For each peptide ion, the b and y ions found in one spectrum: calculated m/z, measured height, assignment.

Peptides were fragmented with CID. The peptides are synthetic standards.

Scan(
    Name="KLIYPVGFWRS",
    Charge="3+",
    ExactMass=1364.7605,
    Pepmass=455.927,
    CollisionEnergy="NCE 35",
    ms2=[(262.151, 0.02, "y2"), (298.153, 0.14, "y4^2"), (308.197, 0.75, "b5^2"), (326.664, 0.36, "y5^2"), (355.270, 0.03, "b3"), (357.731, 0.28, "b6^2"), (386.242, 0.15, "b7^2"), (424.724, 0.05, "y7^2"), (448.230, 0.30, "y3"), (506.256, 0.06, "y8^2"), (518.334, 0.30, "b4"), (552.816, 0.03, "b9^2"), (595.299, 0.11, "y4"), (615.386, 0.25, "b5"), (619.340, 0.02, "y10^2"), (630.866, 0.12, "b10^2"), (652.320, 1.00, "y5"), (714.455, 0.25, "b6"), (751.389, 0.02, "y6"), (771.476, 0.10, "b7")]
)

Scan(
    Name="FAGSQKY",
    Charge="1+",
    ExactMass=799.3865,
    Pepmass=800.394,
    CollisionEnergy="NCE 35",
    ms2=[(276.134, 0.13, "b3"), (310.176, 0.23, "y2"), (363.166, 0.10, "b4"), (438.235, 0.10, "y3"), (491.225, 1.00, "b5"), (525.267, 0.11, "y4"), (582.288, 0.47, "y5"), (619.320, 0.91, "b6"), (653.325, 0.09, "y6")]
)

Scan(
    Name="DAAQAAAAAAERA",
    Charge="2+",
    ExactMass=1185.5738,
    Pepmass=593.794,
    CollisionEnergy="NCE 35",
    ms2=[(187.071, 0.02, "b2"), (246.156, 0.07, "y2"), (258.108, 0.04, "b3"), (375.199, 0.14, "y3"), (386.167, 0.05, "b4"), (446.236, 0.23, "y4"), (457.204, 0.13, "b5"), (465.244, 0.07, "y10^2"), (500.762, 0.08, "y11^2"), (517.273, 0.24, "y5"), (528.241, 0.16, "b6"), (536.281, 0.09, "y12^2"), (549.270, 1.00, "b12^2"), (588.310, 0.12, "y6"), (599.278, 0.02, "b7"), (659.347, 0.19, "y7"), (670.315, 0.23, "b8"), (730.384, 0.18, "y8"), (741.353, 0.23, "b9"), (801.421, 0.13, "y9"), (812.390, 0.12, "b10"), (929.480, 0.03, "y10"), (941.432, 0.10, "b11")]
)

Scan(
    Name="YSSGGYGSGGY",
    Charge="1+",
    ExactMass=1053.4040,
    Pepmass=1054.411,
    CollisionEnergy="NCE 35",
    ms2=[(383.156, 0.06, "y4"), (440.178, 0.20, "y5"), (452.178, 0.06, "b5"), (603.241, 0.53, "y6"), (615.241, 0.33, "b6"), (660.262, 0.38, "y7"), (672.262, 0.15, "b7"), (717.284, 0.49, "y8"), (759.294, 0.24, "b8"), (804.316, 1.00, "y9"), (816.316, 0.21, "b9"), (873.337, 0.36, "b10"), (891.348, 0.18, "y10")]
)

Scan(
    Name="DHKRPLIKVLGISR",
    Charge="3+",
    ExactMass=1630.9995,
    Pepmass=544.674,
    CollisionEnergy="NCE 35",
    ms2=[(175.119, 0.15, "y1"), (253.093, 0.19, "b2"), (374.217, 0.04, "b6^2"), (375.235, 0.12, "y3"), (386.756, 0.19, "y7^2"), (430.759, 0.19, "b7^2"), (432.257, 0.92, "y4"), (443.298, 0.08, "y8^2"), (494.806, 0.38, "b8^2"), (499.840, 0.12, "y9^2"), (545.341, 0.04, "y5"), (548.366, 0.04, "y10^2"), (600.882, 0.42, "b10^2"), (626.417, 0.35, "y11^2"), (629.393, 0.12, "b11^2"), (634.342, 0.08, "b5"), (644.409, 1.00, "y6"), (685.935, 0.15, "b12^2"), (690.464, 0.42, "y12^2"), (729.451, 0.12, "b13^2"), (747.426, 0.08, "b6"), (772.504, 0.19, "y7"), (860.510, 0.19, "b7"), (885.588, 0.08, "y8")]
)